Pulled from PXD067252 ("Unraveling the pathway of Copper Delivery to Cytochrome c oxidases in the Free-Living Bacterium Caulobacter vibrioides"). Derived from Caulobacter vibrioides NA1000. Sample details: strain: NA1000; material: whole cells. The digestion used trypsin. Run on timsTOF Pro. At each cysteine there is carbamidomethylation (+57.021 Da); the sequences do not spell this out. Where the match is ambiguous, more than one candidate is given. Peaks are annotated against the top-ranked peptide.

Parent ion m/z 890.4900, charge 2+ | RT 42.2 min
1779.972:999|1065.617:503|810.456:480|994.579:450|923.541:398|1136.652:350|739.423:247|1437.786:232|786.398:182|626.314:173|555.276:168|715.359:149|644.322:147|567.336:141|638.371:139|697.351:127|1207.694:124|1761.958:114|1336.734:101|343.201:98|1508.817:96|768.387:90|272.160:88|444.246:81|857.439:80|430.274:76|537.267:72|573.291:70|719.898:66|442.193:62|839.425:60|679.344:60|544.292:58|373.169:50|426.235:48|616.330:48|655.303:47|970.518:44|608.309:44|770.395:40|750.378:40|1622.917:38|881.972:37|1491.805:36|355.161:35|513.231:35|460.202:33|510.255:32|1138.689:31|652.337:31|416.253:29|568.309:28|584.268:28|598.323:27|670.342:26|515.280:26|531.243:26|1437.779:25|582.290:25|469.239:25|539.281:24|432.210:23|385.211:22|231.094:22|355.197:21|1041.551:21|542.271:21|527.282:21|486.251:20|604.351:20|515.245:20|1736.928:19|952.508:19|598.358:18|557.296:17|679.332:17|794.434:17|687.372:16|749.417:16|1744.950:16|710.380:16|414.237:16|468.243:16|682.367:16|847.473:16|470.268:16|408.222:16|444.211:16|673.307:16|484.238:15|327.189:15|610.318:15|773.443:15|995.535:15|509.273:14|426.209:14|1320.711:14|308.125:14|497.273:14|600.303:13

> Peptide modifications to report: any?
No.

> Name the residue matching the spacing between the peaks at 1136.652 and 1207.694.
Peak-to-peak difference 71.042; matches alanine (A), residue mass 71.037.

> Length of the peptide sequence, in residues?
19 amino acid residues.

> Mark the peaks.
- 430.27: y4
- 567.34: y5 +H
- 638.37: y6 +A
- 739.42: y7 +T
- 810.46: y8 +A
- 923.54: y9 +L
- 994.58: y10 +A
- 1065.62: y11 +A
- 1136.65: y12 +A
- 1207.69: y13 +A
- 604.35: y13^2+
- 1336.73: y14 +E
- 1437.78: y15 +T
- 1508.82: y16 +A
- 272.16: b3 +SAL
- 343.20: b4 +A
- 444.25: b5 +T
- 573.29: b6 +E
- 644.32: b7 +A
- 715.36: b8 +A
- 786.40: b9 +A
- 857.44: b10 +A
- 970.52: b11 +L
- 1041.55: b12 +A
- 710.38: y15-H2O^2+
- 1491.81: y16-NH3
- 426.24: b5-H2O
- 555.28: b6-H2O
- 626.31: b7-H2O
- 697.35: b8-H2O
- 768.39: b9-H2O
- 839.43: b10-H2O
- 952.51: b11-H2O
- 794.43: b18-H2O^2+
- 416.25: a5
- 616.33: a7
- 881.97: p-NH3^2+
- 1779.97: p
- 373.17: int ATEA

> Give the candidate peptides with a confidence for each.
1. SALATEAAAALATAHALAR - 0.99

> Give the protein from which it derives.
Vitamin B12-dependent ribonucleotide reductase (CCNA_01966, A0A0H3C970), residues 379 to 397.

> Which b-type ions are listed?
b3, b4, b5, b6, b7, b8, b9, b10, b11 and b12.

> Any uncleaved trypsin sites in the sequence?
Missed sites: 0.

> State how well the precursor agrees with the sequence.
The calculated m/z equals 890.4892; accordingly, the error equals +0.9 ppm.